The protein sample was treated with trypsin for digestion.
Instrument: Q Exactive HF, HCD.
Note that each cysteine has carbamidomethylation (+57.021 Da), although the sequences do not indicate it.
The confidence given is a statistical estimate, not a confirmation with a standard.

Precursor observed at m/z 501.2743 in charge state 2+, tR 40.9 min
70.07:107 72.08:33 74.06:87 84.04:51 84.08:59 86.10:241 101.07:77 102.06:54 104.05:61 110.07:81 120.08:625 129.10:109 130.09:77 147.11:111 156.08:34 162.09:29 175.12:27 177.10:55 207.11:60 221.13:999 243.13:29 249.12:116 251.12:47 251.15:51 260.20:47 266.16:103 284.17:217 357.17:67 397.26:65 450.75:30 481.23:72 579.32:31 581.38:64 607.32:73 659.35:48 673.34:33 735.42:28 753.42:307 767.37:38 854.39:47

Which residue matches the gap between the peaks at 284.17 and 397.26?
The residue mass of leucine or isoleucine (L/I) is 113.08, which matches the gap of 113.09.

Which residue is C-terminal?
Lysine, symbol K.

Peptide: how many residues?
A total of 9 residues.

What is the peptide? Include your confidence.
TFGDAIIHK - 99%

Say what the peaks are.
m/z 74.06: a1
m/z 84.08: Imm-K-NH3
m/z 86.10: Imm-L/I
m/z 110.07: Imm-H
m/z 120.08: Imm-F
m/z 129.10: y1-H2O
m/z 130.09: y1-NH3
m/z 147.11: y1
m/z 221.13: a2
m/z 249.12: b2
m/z 266.16: y2-H2O
m/z 284.17: y2
m/z 357.17: internal GDAI
m/z 397.26: y3
m/z 450.75: y8^2+
m/z 581.38: y5
m/z 735.42: y7-H2O
m/z 753.42: y7

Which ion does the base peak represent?
m/z 221.13: a2, the first 2 residues (TF), charge 1+, minus CO.